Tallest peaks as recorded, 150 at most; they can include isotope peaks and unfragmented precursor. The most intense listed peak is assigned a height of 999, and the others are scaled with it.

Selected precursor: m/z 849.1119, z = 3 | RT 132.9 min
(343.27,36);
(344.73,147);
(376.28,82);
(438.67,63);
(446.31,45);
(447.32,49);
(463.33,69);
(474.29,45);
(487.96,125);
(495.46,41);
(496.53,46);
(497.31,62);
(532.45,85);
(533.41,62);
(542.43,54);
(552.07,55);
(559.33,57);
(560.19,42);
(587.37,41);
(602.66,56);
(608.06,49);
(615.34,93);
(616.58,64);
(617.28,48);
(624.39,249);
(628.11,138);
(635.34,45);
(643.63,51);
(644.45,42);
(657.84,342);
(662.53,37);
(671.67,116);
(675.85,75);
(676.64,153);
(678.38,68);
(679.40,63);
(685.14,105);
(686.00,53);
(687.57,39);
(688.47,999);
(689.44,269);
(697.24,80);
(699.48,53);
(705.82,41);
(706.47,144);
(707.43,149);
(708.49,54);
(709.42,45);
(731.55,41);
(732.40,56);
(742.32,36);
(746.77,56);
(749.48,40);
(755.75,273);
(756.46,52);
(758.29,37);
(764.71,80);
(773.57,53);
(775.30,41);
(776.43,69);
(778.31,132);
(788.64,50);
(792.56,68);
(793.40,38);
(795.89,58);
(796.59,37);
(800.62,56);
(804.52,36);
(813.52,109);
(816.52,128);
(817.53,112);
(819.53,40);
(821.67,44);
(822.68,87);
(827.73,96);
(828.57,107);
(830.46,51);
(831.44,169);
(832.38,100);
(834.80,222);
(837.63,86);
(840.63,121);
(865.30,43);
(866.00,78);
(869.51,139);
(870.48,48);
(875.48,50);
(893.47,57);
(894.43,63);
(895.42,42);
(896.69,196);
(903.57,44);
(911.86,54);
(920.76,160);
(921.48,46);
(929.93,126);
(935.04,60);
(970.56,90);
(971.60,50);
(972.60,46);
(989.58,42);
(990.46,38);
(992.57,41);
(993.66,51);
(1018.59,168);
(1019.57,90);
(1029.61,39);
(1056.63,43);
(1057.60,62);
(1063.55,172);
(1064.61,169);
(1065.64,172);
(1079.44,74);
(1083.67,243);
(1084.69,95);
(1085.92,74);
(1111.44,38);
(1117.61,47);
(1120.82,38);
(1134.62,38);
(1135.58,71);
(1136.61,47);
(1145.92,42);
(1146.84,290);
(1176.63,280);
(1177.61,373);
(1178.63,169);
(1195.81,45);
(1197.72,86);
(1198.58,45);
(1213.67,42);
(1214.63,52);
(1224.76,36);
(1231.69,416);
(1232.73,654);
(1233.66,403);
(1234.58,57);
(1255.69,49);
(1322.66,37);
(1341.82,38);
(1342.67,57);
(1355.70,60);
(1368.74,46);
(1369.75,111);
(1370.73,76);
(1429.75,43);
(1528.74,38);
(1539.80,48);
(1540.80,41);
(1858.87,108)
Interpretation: [TMT6plex]-SELFYTLNGSSVDSQPQSK[TMT6plex]
Conf.: 0.99
Modified residues: a TMT 6/10/11-plex tag on the N-terminus and a TMT 6/10/11-plex tag on K19; Calculated monoisotopic mass: 2544.3113 Da; Cleavages seen: 14 of 18; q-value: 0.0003; From protein: Ubiquitin carboxyl-terminal hydrolase CYLD (CYLD, Q9NQC7); Protein's organism: Homo sapiens; Precursor neutral mass: 2544.314 Da; Residues whose order the peaks leave open: S1-F4, P16-Q17
Peak identities: y1 (376.28) | y2 (463.33) | y4 (688.47) | y5 (816.52) | y6 (903.57) | y7 (1018.59) | y8 (1117.61) | y13^2+ (788.64) | b4 (706.47) | b5 (869.51) | b6 (970.56) | b7 (1083.67) | b8 (1197.72) | b9^2+ (628.11) | b10 (1341.82) | b10^2+ (671.67) | b15^2+ (929.93) | b7-H2O (1065.64) | y15^2+ or b15-H2O^2+ (920.76) | y4 M+1 (689.44) | b5 M+1 (870.48) | b6 M+1 (971.60) | y7 M+1 (1019.57) | b7 M+1 (1084.69) | b8 M+1 (1198.58)

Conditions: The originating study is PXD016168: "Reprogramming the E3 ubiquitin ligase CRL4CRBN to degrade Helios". Sample source (organism): Homo sapiens. Experimental condition: run type: fraction series; strain: Jurkat; material: cells; health: T-cell acute lymphoblastic leukemia cell line; time: 4 hours; tmt channels: vehicle (DMSO) x3, ALV1 1 µM, ALV2 1 µM; fraction: 7. Proteins were proteolysed with trypsin. Spectra from Orbitrap Fusion Lumos, fragmentation method CID. Fragment tolerance: 0.5 m/z.